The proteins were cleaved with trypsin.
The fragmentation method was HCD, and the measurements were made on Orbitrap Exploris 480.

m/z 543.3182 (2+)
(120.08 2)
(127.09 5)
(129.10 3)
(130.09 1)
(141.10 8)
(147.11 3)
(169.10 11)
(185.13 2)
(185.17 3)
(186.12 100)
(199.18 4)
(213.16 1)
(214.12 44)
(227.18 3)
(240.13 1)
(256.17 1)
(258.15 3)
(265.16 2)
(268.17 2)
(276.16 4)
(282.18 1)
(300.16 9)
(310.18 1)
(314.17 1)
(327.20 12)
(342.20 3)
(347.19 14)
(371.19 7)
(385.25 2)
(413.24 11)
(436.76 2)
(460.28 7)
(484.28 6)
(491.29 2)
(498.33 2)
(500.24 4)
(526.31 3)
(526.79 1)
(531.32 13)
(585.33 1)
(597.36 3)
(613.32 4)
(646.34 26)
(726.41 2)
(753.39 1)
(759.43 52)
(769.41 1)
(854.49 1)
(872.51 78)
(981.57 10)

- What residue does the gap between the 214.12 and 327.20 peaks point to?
  Gap: 113.08 | Match: leucine or isoleucine (L/I) | Residue mass: 113.08

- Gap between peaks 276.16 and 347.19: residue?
  Subtraction gives 71.03, which matches the residue mass of alanine (A) (71.04).

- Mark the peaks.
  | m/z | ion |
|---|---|
| 186.12 | a2 |
| 872.51 | y8 |
| 759.43 | y7 |
| 214.12 | b2 |
| 646.34 | y6 |
| 347.19 | y3 |
| 531.32 | y5 |
| 327.20 | b3 |
| 413.24 | int(IIDA) |
| 300.16 | int(IDA) |
| 460.28 | y4 |
| 371.19 | int(DALA) |
| 199.18 | int(II-CO) |
| 276.16 | y2 |
| 185.17 | int(VI-CO) |
| 342.20 | int(IID) |
| 147.11 | y1 |
| 129.10 | y1-H2O |
| 227.18 | int(II) |
| 258.15 | y2-H2O |
| 436.76 | y8 2+ |
| 185.13 | int(AL) |
| 130.09 | y1-NH3 |
| 310.18 | b3-NH3 |
| 314.17 | int(LAE) |
| 213.16 | int(VI) |
| 256.17 | int(ALA) |

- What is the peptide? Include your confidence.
  - NVIIDALAEK [confident]

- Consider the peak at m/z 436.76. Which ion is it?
  m/z 436.76 is y8 2+: the last 8 residues (IIDALAEK), charge 2+.